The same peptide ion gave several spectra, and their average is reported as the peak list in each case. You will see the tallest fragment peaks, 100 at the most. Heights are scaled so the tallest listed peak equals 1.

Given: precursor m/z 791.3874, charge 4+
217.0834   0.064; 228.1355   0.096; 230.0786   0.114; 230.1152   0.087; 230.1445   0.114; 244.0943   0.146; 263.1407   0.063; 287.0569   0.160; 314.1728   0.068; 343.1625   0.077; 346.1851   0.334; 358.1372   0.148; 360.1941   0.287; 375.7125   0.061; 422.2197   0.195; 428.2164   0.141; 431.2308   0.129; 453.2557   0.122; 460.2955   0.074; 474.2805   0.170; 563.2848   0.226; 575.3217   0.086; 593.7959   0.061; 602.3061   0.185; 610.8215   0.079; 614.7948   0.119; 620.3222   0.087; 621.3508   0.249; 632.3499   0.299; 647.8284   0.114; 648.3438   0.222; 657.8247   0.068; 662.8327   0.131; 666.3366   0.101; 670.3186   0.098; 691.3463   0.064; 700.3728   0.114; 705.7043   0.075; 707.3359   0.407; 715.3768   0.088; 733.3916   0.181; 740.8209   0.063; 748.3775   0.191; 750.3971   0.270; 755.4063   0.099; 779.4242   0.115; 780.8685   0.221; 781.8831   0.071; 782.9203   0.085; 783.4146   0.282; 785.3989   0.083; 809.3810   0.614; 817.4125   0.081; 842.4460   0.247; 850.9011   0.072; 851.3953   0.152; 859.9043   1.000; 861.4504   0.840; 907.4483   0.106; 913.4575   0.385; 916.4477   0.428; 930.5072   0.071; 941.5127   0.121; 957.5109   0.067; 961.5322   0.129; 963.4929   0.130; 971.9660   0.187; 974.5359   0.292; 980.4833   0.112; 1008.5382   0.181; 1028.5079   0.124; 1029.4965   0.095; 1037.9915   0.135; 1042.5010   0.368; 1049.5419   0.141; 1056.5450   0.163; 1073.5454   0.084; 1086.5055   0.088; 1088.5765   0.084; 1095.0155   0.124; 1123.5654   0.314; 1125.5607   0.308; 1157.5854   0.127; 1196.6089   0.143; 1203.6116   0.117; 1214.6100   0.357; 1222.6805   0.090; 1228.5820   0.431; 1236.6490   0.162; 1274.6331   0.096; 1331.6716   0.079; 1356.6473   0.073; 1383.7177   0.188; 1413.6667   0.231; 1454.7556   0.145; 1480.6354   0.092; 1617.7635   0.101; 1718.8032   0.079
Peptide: LGFKGETQINDQLTGFGQWEYEFKGNR, probability 99%
Molecular formula: C143H208N38O44
Calculated monoisotopic mass: 3161.5207 Da
Intensity explained: 61%
Bond coverage: 19 of 26
Source protein: Putative outer membrane porin protein NmpC (nmpC, P21420)
Position in protein: 61-87
Interpreted peaks: 346.1851 = y3, 474.2805 = y4, 621.3508 = y5, 750.3971 = y6, 913.4575 = y7, 1042.5010 = y8, 1228.5820 = y9, 614.7948 = y9²⁺, 1356.6473 = y10, 1413.6667 = y11, 707.3359 = y11²⁺, 780.8685 = y12²⁺, 1617.7635 = y13, 809.3810 = y13²⁺, 1718.8032 = y14, 859.9043 = y14²⁺, 916.4477 = y15²⁺, 980.4833 = y16²⁺, 1037.9915 = y17²⁺, 1095.0155 = y18²⁺, 632.3499 = b6, 733.3916 = b7, 861.4504 = b8, 431.2308 = b8²⁺, 974.5359 = b9, 1088.5765 = b10, 1203.6116 = b11, 602.3061 = b11²⁺, 1331.6716 = b12, 666.3366 = b12²⁺, 1125.5607 = b20²⁺, 670.3186 = y10-NH3²⁺, 850.9011 = y14-H2O²⁺, 851.3953 = y14-NH3²⁺, 907.4483 = y15-H2O²⁺, 971.9660 = y16-NH3²⁺, 1086.5055 = y18-NH3²⁺, 715.3768 = b7-H2O, 422.2197 = b8-H2O²⁺, 957.5109 = b9-NH3, 593.7959 = b11-NH3²⁺, 657.8247 = b12-NH3²⁺, 228.1355 = IN internal, 230.0786 = ND internal, 230.1152 = TQ internal, 244.0943 = DQ internal, 343.1625 = IND internal, 358.1372 = NDQ internal

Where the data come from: The biological material was derived from Escherichia coli. Note that fragmentation was by HCD.